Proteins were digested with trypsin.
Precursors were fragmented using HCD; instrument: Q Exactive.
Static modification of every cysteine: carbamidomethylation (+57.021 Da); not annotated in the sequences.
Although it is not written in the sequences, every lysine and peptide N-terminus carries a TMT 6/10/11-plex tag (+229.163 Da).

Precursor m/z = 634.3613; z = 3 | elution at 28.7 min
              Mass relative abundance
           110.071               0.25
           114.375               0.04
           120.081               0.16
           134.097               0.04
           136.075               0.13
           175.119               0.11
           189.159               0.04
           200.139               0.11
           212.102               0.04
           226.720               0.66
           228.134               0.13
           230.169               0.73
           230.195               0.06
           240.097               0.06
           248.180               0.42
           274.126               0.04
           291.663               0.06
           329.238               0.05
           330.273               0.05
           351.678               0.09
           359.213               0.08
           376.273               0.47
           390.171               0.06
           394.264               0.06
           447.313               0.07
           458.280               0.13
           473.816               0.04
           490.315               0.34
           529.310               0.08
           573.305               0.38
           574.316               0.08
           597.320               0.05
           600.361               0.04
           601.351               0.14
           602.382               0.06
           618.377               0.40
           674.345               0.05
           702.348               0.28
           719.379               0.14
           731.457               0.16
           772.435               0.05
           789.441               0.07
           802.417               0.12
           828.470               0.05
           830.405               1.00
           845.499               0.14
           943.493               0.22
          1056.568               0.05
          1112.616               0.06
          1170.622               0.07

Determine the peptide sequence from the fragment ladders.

Precursor m/z 634.3613 at 3+ works out to 1900.062 Da neutral mass.

The y series goes from the C-terminus, and its starting value is water plus a proton (19.018):
y1 376.273: +357.255 = K(+229.16)
y2 490.315: +114.042 = N
y3 618.377: +128.062 = Q
y4 731.457: +113.080 = L/I
y5 845.499: +114.042 = N
Last y ion to whole peptide (MH+): 1055.57 = an unresolved gap

With a proton (1.007) as the starting point, the b ladder from the N-terminus reads:
b1 359.213: +358.206 = E with the terminal +229.16
b2 458.280: +99.067 = V
b3 573.305: +115.025 = D
b4 702.348: +129.043 = E
b5 830.405: +128.057 = Q
b6 943.493: +113.088 = L/I
b7 1056.568: +113.075 = L/I
b8 1170.622: +114.054 = N

This spectrum was matched to EVDEQILNIQNK, which has a computed mass of 1900.067 Da. The steps do not tell L from I, so the letters chosen there are not shown by the ladders.

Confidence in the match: confident, 99%
What each peak is: 376.273 = y_1 +K | 490.315 = y_2 +N | 618.377 = y_3 +Q | 731.457 = y_4 +I | 845.499 = y_5 +N | 600.361 = y_8²⁺ +QIL | 359.213 = b_1 +E | 458.280 = b_2 +V | 573.305 = b_3 +D | 702.348 = b_4 +E | 830.405 = b_5 +Q | 943.493 = b_6 +I | 1056.568 = b_7 +L | 1170.622 = b_8 +N | 601.351 = y_3-NH3 | 828.470 = y_5-NH3 | 674.345 = a_4 | 802.417 = a_5 | 200.139 = int LN-CO | 228.134 = int LN | 230.169 = tag ion | 574.316 = b_3+i